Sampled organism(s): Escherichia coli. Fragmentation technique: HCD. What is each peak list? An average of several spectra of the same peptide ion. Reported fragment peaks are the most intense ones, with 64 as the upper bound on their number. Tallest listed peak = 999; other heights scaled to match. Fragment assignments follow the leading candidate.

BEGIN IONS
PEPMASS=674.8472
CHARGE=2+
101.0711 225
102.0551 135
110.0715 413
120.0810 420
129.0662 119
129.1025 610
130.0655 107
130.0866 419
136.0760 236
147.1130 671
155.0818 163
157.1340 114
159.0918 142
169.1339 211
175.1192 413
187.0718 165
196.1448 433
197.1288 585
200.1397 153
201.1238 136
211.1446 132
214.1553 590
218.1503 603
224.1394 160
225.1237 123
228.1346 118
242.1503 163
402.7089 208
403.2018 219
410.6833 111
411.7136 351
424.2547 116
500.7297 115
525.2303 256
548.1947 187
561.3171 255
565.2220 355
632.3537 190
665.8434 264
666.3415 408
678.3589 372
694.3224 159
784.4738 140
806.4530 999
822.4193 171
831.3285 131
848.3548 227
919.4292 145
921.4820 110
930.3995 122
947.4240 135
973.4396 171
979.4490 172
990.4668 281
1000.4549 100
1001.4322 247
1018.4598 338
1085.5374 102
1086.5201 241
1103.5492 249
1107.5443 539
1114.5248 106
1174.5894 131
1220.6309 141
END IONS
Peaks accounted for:
147.1130,y1 +K
218.1503,y2 +A
784.4738,y7
921.4820,y8 +D[+21.9819]
1107.5443,y10 +GE
1220.6309,y11 +L
242.1503,b2 +QL
565.2220,b5 +GED[+21.9819]
848.3548,b7 +PW
947.4240,b8 +V
1018.4598,b9 +A
129.1025,y1-H2O
130.0866,y1-NH3
200.1397,y2-H2O
201.1238,y2-NH3
224.1394,b2-H2O
225.1237,b2-NH3
548.1947,b5-NH3
831.3285,b7-NH3
930.3995,b8-NH3
1000.4549,b9-H2O
1001.4322,b9-NH3
1114.5248,b10-NH3
101.0711,a1
214.1553,a2
919.4292,a8
990.4668,a9
665.8434,prec-H2O^2
666.3415,prec-NH3^2
187.0718,internal GE
102.0551,immonium E
159.0918,immonium W
Sequence: QLGEDPWVAIAK and a sodium ion in place of a proton (+21.982 Da), position not fixed by the fragments
Confidence in the match: 0.99
Source protein: Small ribosomal subunit protein bS1 (rpsA, P0AG67) | Residues: 261-272 | Taxon: Escherichia coli